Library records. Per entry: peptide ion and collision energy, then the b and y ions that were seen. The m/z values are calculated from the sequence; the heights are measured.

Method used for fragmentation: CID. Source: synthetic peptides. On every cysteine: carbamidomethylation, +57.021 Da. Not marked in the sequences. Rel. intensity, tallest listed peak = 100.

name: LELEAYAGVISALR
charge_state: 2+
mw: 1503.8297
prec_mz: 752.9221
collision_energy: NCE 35
	715.446	100% (y7)
	949.547	91% (y9)
	786.483	84% (y8)
	631.859	63% (y12^2)
	719.361	45% (b6)
	790.398	42% (b7)
	696.380	40% (y13^2)
	1020.584	40% (y10)
	559.356	33% (y5)
	446.272	27% (y4)
	556.298	25% (b5)
	946.488	25% (b9)
	658.425	22% (y6)
	510.795	21% (y10^2)
	1059.572	19% (b10)
	847.420	18% (b8)
	485.261	15% (b4)
	1149.626	15% (y11)
	243.134	13% (b2)
	1262.710	13% (y12)
	356.218	10% (b3)
	359.240	9% (y3)
	1146.604	9% (b11)
	475.277	6% (y9^2)
	575.317	6% (y11^2)
	1330.725	6% (b13)
	288.203	4% (y2)
	393.745	4% (y8^2)
	358.227	3% (y7^2)
	1217.641	3% (b12)
	1391.753	1% (y13)

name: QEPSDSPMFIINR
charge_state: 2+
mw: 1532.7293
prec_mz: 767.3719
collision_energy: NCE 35
	638.821	100% (y11^2)
	890.492	74% (y7)
	1276.635	67% (y11)
	977.524	57% (y8)
	402.246	35% (y3)
	515.330	33% (y4)
	662.398	15% (y5)
	258.108	13% (b2)
	289.162	11% (y2)
	557.220	9% (b5)
	1092.551	9% (y9)
	644.252	7% (b6)
	741.305	4% (b7)
	1019.414	4% (b9)
	1132.498	4% (b10)
	1179.583	4% (y10)
	489.265	2% (y8^2)
	793.439	2% (y6)
	1245.582	2% (b11)

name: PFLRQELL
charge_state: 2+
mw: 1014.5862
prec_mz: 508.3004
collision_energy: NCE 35
	442.753	100% (b7^2)
	771.472	44% (y6)
	386.211	30% (b6^2)
	245.186	14% (y2)
	884.499	12% (b7)
	658.388	7% (y5)
	918.541	6% (y7)
	514.314	5% (b4)
	321.690	3% (b5^2)
	642.372	3% (b5)
	358.213	2% (b3)
	257.660	1% (b4^2)

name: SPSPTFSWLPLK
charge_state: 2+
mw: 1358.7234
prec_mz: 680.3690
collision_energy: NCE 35
	588.327	100% (y10^2)
	1088.614	84% (y9)
	544.811	75% (y9^2)
	357.250	68% (y3)
	743.445	42% (y6)
	1175.646	34% (y10)
	1003.488	33% (b9)
	890.513	32% (y7)
	470.334	27% (y4)
	636.853	22% (y11^2)
	656.413	20% (y5)
	991.561	18% (y8)
	272.124	13% (b3)
	617.293	12% (b6)
	1213.625	7% (b11)
	496.284	4% (y8^2)
	260.197	3% (y2)
	369.177	2% (b4)
	704.325	2% (b7)
	1100.541	1% (b10)

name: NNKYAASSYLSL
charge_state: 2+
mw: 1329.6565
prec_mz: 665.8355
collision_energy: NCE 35
	591.289	100% (b5)
	600.288	89% (b11^2)
	1112.537	64% (b10)
	582.313	42% (y5)
	749.358	35% (b7)
	999.453	33% (b9)
	740.383	30% (y7)
	556.772	27% (b10^2)
	520.251	24% (b4)
	219.134	19% (y2)
	836.390	19% (b8)
	608.814	18% (y11^2)
	811.420	16% (y8)
	500.230	15% (b9^2)
	974.483	15% (y9)
	495.281	11% (y4)
	332.218	9% (y3)
	357.188	8% (b3)
	1102.578	7% (y10)
	551.793	4% (y10^2)
	229.093	3% (b2)
	1199.569	2% (b11)
	375.182	1% (b7^2)

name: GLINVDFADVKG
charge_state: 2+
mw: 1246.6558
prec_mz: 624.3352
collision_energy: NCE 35
	751.362	100% (y7)
	964.473	74% (y9)
	1044.536	73% (b10)
	539.282	71% (y10^2)
	497.308	46% (b5)
	850.430	30% (y8)
	418.230	26% (y4)
	830.441	25% (b8)
	489.267	23% (y5)
	204.134	19% (y2)
	595.824	18% (y11^2)
	945.468	18% (b9)
	636.335	17% (y6)
	303.203	14% (y3)
	586.819	14% (b11^2)
	1077.557	14% (y10)
	612.335	13% (b6)
	759.404	13% (b7)
	284.197	12% (b3)
	398.240	9% (b4)

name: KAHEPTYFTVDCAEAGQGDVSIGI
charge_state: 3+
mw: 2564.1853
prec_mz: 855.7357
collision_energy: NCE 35
	1189.042	100% (b22^2)
	1132.500	54% (b21^2)
	1088.984	51% (b20^2)
	1217.553	45% (b23^2)
	1219.052	42% (y23^2)
	825.367	31% (b14^2)
	725.327	28% (b12^2)
	587.798	16% (b10^2)
	1039.450	16% (b19^2)
	953.425	15% (b17^2)
	760.846	12% (b13^2)
	827.405	9% (b7)
	845.436	8% (y9)
	916.473	8% (y10)
	488.308	7% (y5)
	487.740	6% (b8^2)
	538.264	6% (b9^2)
	645.312	6% (b11^2)
	664.341	5% (b6)
	889.396	5% (b16^2)
	1391.611	5% (y14)
	389.239	4% (y4)
	414.206	4% (b7^2)
	788.415	4% (y8)
	860.885	4% (b15^2)
	1045.516	4% (y11)
	1075.521	4% (b9)
	466.241	3% (b4)
	660.356	3% (y7)
	981.936	3% (b18^2)
	1116.553	3% (y12)
	1174.589	3% (b10)
	302.207	2% (y3)
	603.335	2% (y6)
	974.473	2% (b8)
	1183.534	2% (y22^2)
	1276.584	2% (y13)
	1289.616	1% (b11)
	1591.727	1% (y16)

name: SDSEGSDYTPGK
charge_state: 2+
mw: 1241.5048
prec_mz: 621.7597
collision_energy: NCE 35
	301.187	100% (y3)
	942.332	82% (b9)
	824.378	66% (y8)
	402.235	35% (y4)
	841.285	34% (b8)
	520.730	31% (y10^2)
	565.298	23% (y5)
	1040.453	18% (y10)
	767.357	16% (y7)
	680.325	14% (y6)
	419.141	13% (b4)
	563.194	12% (b6)
	953.421	12% (y9)
	1096.406	12% (b11)
	678.221	10% (b7)
	578.244	9% (y11^2)
	384.182	8% (y7^2)
	204.134	7% (y2)
	476.162	7% (b5)
	203.066	5% (b2)
	1039.385	5% (b10)
	290.098	4% (b3)
	340.666	3% (y6^2)
	477.214	3% (y9^2)
	1155.480	2% (y11)

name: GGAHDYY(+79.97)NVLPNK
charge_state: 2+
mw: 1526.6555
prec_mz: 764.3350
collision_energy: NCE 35
	1170.462	100% (b10)
	358.208	44% (y3)
	671.795	23% (y10^2)
	1057.377	21% (b9)
	1205.524	13% (y9)
	1090.497	11% (y8)
	471.293	10% (y4)
	323.146	7% (b4)
	601.237	6% (b6)
	707.314	6% (y11^2)
	927.434	6% (y7)
	684.404	5% (y6)
	735.824	5% (y12^2)
	438.173	4% (b5)
	261.156	3% (y2)
	691.282	3% (b12^2)
	844.266	3% (b7)
	958.309	3% (b8)
	1381.557	3% (b12)
	529.192	2% (b9^2)
	570.361	2% (y5)
	585.734	1% (b10^2)
	603.266	1% (y9^2)
	634.261	1% (b11^2)
	1267.514	1% (b11)

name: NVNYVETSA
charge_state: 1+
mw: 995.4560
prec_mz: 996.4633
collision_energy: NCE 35
	907.416	100% (b8)
	820.384	59% (b7)
	590.293	34% (b5)
	719.336	31% (b6)
	491.225	20% (b4)
	783.352	13% (y7)
	506.246	6% (y5)
	669.309	5% (y6)
	882.420	2% (y8)